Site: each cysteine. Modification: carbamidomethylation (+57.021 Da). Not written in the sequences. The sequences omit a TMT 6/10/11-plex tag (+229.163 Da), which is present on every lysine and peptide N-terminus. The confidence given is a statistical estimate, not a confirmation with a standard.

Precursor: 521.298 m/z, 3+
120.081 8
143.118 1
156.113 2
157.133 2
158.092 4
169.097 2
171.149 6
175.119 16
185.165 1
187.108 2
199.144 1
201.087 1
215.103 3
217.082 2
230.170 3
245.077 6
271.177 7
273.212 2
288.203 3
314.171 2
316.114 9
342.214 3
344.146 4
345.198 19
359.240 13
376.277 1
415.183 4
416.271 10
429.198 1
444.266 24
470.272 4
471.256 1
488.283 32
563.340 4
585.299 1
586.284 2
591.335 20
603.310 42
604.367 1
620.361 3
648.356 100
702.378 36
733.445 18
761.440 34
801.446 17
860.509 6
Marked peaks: y(1) at 175.12, y(2) at 288.20, y(3) at 359.24, y(4) at 488.28, y(5) at 603.31, y(6) at 702.38, y(7) at 801.45, b(1) at 345.20, b(2) at 444.27, b(3) at 591.34, b(4) at 648.36, b(5) at 761.44, b(6) at 860.51, y(1)-NH3 at 158.09, y(2)-NH3 at 271.18, y(3)-NH3 at 342.21, y(4)-H2O at 470.27, y(4)-NH3 at 471.26, y(5)-H2O at 585.30, y(5)-NH3 at 586.28, a(2) at 416.27, a(3) at 563.34, a(4) at 620.36, a(5) at 733.45, VV-CO internal at 171.15, VD-CO internal at 187.11, VV internal at 199.14, EA internal at 201.09, VD internal at 215.10, DE-CO internal at 217.08, DE internal at 245.08, VVD internal at 314.17, DEA internal at 316.11, VDE internal at 344.15, VDEA internal at 415.18, DEAI internal at 429.20, immonium F at 120.08, cleaved tag at 230.17
Shortlist:
  DVFGIVVDEAIR 99%
Molecular formula: C68[13C]4H117N16[15N]O21
Monoisotopic mass: 1560.8714 Da
Explained intensity: 97%
Bond coverage: 11 of 11
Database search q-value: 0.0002
Order taken from the database: none

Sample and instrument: Organism of origin: Rattus norvegicus. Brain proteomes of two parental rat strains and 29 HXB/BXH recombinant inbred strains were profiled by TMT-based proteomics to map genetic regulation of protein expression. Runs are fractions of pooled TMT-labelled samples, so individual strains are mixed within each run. The sample: material: whole brain. For digestion, trypsin was used. Data were collected with HCD fragmentation on Orbitrap Fusion.